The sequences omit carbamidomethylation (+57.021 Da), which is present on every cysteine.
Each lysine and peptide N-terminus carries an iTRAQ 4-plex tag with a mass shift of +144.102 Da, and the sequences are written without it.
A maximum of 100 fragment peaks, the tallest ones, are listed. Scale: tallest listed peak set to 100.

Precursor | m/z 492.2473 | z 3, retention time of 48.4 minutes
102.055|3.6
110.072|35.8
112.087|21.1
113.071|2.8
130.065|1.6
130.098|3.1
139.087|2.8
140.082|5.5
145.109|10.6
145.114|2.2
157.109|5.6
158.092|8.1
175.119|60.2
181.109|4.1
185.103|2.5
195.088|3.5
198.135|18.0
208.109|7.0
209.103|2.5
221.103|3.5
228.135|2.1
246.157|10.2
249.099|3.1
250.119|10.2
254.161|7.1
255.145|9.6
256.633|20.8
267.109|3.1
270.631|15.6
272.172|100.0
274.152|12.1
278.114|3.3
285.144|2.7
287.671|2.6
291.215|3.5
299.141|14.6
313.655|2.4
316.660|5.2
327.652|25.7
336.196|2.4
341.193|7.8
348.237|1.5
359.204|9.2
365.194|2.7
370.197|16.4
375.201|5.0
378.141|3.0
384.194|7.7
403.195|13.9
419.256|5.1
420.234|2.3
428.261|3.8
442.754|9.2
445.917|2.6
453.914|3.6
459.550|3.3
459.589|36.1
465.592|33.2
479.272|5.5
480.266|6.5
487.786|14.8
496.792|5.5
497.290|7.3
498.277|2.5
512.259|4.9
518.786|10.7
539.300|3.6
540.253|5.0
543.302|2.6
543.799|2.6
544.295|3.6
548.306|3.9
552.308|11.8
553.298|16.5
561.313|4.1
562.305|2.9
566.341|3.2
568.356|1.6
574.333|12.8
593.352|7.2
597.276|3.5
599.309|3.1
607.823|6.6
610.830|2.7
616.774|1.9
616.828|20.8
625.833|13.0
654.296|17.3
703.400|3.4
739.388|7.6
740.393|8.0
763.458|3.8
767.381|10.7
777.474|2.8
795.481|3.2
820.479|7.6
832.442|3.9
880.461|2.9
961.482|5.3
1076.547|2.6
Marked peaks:
- 175.119: y1 +R
- 272.172: y2 +P
- 274.152: b1 +E
- 403.195: b2 +E
- 540.253: b3 +H
- 270.631: b3²⁺
- 597.276: b4 +G
- 299.141: b4²⁺
- 654.296: b5 +G
- 327.652: b5²⁺
- 767.381: b6 +L
- 384.194: b6²⁺
- 880.461: b7 +I
- 518.786: b8²⁺ +R
- 157.109: y1-H2O
- 158.092: y1-NH3
- 254.161: y2-H2O
- 255.145: y2-NH3
- 341.193: y3-H3PO4
- 497.290: y4-H3PO4
- 419.256: y8-H3PO4²⁺
- 487.786: y9-H3PO4²⁺
- 552.308: y10-H3PO4²⁺
- 553.298: b9-H3PO4²⁺
- 246.157: a1
- 375.201: a2
- 512.259: a3
- 739.388: a6
- 459.589: p-H3PO4³⁺
- 195.088: int. HG
- 228.135: int. GGL
- 249.099: int. EH-H2O
- 267.109: int. EH
- 365.194: int. HGGL
- 102.055: imm E
- 110.072: imm H
- 112.087: imm R-NH3
- 145.109: tag ion
Proposed peptide: EEHGGLIRS(ph)PR (confidence 0.99)
Chemical formula: C56[13C]3H100N20[15N]O21P | Calculated mass: 1473.7211 Da | Mass error: -0.7 ppm | Matched intensity: 61% | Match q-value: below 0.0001 | Observed mass: 1473.720 Da

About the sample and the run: The analysed material came from Mus musculus. Sample details: material: primary astrocytes; extract: singly phosphorylated peptides; fraction: 2. The digesting enzyme was trypsin. Tandem mass spectra were obtained on Q Exactive.